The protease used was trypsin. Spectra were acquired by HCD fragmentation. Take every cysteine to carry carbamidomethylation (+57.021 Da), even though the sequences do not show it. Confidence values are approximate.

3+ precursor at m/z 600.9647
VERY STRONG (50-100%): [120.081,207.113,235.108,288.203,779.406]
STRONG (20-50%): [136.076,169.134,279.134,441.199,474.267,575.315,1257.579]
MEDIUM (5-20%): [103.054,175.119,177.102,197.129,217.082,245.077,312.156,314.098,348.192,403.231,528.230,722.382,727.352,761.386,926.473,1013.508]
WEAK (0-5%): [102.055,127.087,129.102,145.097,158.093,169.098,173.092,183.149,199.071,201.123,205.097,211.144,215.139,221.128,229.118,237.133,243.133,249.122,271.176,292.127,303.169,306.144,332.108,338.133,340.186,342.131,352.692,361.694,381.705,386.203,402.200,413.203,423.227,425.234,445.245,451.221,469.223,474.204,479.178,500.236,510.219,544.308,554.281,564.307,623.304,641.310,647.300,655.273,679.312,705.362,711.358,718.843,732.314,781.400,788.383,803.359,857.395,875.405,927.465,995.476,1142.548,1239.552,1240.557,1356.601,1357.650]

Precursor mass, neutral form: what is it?
Neutral mass = 3 × (m/z − 1.00728) = 1799.872 Da.

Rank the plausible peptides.
AYLPVN(deam)ESFGFTADLR
Chance of being right: 99%
Lower-ranked matches: -

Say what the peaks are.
{"175.119": "y1", "288.203": "y2", "403.231": "y3", "474.267": "y4", "575.315": "y5", "722.382": "y6", "361.694": "y6^2+", "779.406": "y7", "926.473": "y8", "1013.508": "y9", "1142.548": "y10", "1257.579": "y11", "727.352": "y13^2+", "235.108": "b2", "348.192": "b3", "445.245": "b4", "544.308": "b5", "788.383": "b7", "158.093": "y1-NH3", "271.176": "y2-NH3", "386.203": "y3-NH3", "705.362": "y6-NH3", "352.692": "y6-H2O^2+", "1240.557": "y11-NH3", "718.843": "y13-NH3^2+", "207.113": "a2", "145.097": "int. TA-CO", "169.134": "int. PV-CO", "173.092": "int. TA", "177.102": "int. FG-CO", "183.149": "int. LP-CO", "197.129": "int. PV", "199.071": "int. ES-H2O", "201.123": "int. DL-CO", "205.097": "int. FG", "211.144": "int. LP", "217.082": "int. ES", "221.128": "int. FT-CO", "229.118": "int. DL", "245.077": "int. N(deam)E", "249.122": "int. FT", "292.127": "int. SFG", "306.144": "int. GFT", "312.156": "int. PVN(deam)", "314.098": "int. N(deam)ES-H2O", "332.108": "int. N(deam)ES", "441.199": "int. PVN(deam)E", "479.178": "int. N(deam)ESF", "528.230": "int. PVN(deam)ES", "102.055": "immonium E", "120.081": "immonium F", "136.076": "immonium Y"}

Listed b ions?
b2, b3, b4, b5 and b7.

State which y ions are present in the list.
y1, y2, y3, y4, y5, y6, y7, y8, y9, y10, y11 and y13.

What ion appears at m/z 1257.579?
Assignment for m/z 1257.579: y11, i.e. the last 11 residues (NESFGFTADLR), charge 1+.

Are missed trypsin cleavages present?
Count: 0.